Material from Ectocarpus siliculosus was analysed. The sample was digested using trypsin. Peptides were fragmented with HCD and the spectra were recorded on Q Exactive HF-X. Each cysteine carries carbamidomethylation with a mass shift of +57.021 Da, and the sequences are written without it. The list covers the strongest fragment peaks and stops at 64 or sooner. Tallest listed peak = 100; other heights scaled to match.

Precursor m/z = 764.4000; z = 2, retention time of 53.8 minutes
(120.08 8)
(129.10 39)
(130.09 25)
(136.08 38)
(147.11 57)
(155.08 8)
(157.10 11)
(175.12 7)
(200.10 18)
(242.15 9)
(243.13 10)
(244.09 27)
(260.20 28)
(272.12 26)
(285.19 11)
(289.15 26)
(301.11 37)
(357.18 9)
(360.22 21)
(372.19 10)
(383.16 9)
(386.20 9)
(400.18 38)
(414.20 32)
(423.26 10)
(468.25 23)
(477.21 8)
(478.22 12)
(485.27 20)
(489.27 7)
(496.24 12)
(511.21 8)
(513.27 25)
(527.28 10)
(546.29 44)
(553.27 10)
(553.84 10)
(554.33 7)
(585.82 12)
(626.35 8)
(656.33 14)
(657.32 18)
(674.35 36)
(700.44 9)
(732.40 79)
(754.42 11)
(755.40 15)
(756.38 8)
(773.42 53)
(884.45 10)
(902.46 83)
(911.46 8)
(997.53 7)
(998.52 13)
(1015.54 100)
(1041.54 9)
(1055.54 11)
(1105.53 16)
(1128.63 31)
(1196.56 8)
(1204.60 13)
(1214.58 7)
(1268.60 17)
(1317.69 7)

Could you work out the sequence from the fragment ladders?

The neutral mass calculated from the precursor m/z 764.4000 and charge 2+ is 1526.785 Da.

Here is the y series, read from the C-terminus and starting from water plus a proton (19.018):
y1 147.11: +128.09 = K
y3 360.22: +213.11 = a gap consistent with G + R, or N + V
y4 489.27: +129.05 = E
y5 546.29: +57.02 = G
y6 674.35: +128.06 = Q
y7 773.42: +99.07 = V
y8 902.46: +129.04 = E
y9 1015.54: +113.08 = L/I
y10 1128.63: +113.09 = L/I
Final y -> MH+: 399.16 = a gap (residues unknown)

b-ion ladder, read starting at the N-terminus, from a single proton (1.007):
b(n) 157.10: +156.09 = a gap consistent with R, or G + V
b(n) 272.12: +115.02 = D
b(n) 400.18: +128.06 = Q
b(n) 513.27: +113.09 = L/I
b(n) 626.35: +113.08 = L/I
b(n) 755.40: +129.05 = E

Result: [156.09 Da]DQLLEVQGE[213.11 Da]K, incomplete where a mass is shown. Any L could be I.

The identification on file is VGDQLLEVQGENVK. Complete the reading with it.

VG accounts for the 156.09 gap (calc. 156.090).
NV accounts for the 213.11 gap (calc. 213.111).
The peptide's calculated mass is 1526.794 Da.

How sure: 90%
Fragment ions: [(147.11, "y1"), (360.22, "y3"), (489.27, "y4"), (546.29, "y5"), (674.35, "y6"), (773.42, "y7"), (902.46, "y8"), (1015.54, "y9"), (1128.63, "y10"), (157.10, "b2"), (272.12, "b3"), (400.18, "b4"), (513.27, "b5"), (626.35, "b6"), (755.40, "b7"), (130.09, "y1-NH3"), (656.33, "y6-H2O"), (657.32, "y6-NH3"), (756.38, "y7-NH3"), (884.45, "y8-H2O"), (997.53, "y9-H2O"), (998.52, "y9-NH3"), (383.16, "b4-NH3"), (496.24, "b5-NH3"), (129.10, "a2"), (372.19, "a4"), (485.27, "a5"), (242.15, "int QL"), (244.09, "int DQ"), (301.11, "int GDQ"), (357.18, "int DQL"), (414.20, "int GDQL")]
Probably mixed in: LEDM(ox)RIPYAYLK/2 at m/z 764.40, with b2 243.13, y2 260.20, y3 423.26, y6 754.42, b9 1105.53, b10 1268.60